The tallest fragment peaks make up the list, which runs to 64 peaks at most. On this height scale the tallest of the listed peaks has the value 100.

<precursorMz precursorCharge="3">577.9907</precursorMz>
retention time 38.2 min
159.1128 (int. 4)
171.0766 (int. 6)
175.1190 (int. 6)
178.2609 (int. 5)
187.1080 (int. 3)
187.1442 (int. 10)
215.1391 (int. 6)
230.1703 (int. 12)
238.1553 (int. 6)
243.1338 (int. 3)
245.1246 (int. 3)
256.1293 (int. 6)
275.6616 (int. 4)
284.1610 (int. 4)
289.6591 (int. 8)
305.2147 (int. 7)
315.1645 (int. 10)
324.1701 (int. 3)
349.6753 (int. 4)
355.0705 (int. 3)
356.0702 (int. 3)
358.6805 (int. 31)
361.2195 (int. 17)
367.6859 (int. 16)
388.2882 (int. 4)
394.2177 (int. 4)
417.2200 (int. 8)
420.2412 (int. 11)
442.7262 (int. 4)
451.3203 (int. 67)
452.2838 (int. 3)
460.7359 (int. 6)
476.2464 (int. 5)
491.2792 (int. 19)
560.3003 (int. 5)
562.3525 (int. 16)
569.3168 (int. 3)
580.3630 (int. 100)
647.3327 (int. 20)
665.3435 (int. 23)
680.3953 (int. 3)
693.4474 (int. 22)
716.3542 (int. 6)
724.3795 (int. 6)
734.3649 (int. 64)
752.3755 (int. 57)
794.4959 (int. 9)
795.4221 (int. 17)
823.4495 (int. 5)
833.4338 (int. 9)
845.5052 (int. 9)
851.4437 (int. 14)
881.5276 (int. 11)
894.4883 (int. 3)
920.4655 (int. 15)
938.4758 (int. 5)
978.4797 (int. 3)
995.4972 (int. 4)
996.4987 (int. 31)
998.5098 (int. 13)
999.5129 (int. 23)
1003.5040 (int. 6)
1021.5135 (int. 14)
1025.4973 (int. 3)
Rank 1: (tmtpro)-DASSSVSTLEK(tmtpro) (confidence 0.99)
Formula: C61[13C]14H128N14[15N]4O27
Precursor mass error: -2.6 ppm
Intensity explained: 64%
Bond coverage: 9 of 10
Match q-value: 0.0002
From protein: Laminin subunit alpha-5 (Lama5, Q61001)
Position in protein: 2680-2690
Neutral mass: 1730.950 Da
Assignments: 159.1128 is internal SV-CO, 187.1080 is internal SV, 187.1442 is internal TL-CO, 215.1391 is internal TL, 243.1338 is internal LE, 305.2147 is cleaved tag, 420.2412 is b1, 451.3203 is y1, 491.2792 is b2, 560.3003 is b3-H2O, 562.3525 is y2-H2O, 569.3168 is y8-NH3(2+), 580.3630 is y2, 647.3327 is b4-H2O, 665.3435 is b4, 693.4474 is y3, 724.3795 is a5, 734.3649 is b5-H2O, 752.3755 is b5, 794.4959 is y4, 823.4495 is a6, 833.4338 is b6-H2O, 851.4437 is b6, 881.5276 is y5, 920.4655 is b7-H2O, 938.4758 is b7, 1021.5135 is b8-H2O
Likely also present: (tmtpro)-FVEDVSR, 2+, precursor 578.32. Ions: 175.1190 is y1, 361.2195 is y3, 476.2464 is y4, 680.3953 is b3, 795.4221 is b4, 894.4883 is b5

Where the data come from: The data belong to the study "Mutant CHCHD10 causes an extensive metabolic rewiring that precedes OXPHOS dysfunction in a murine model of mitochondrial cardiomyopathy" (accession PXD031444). The sample derives from Mus musculus. The sample: material: heart. Protease: trypsin. Fragmentation by HCD; spectra measured on Orbitrap Fusion Lumos.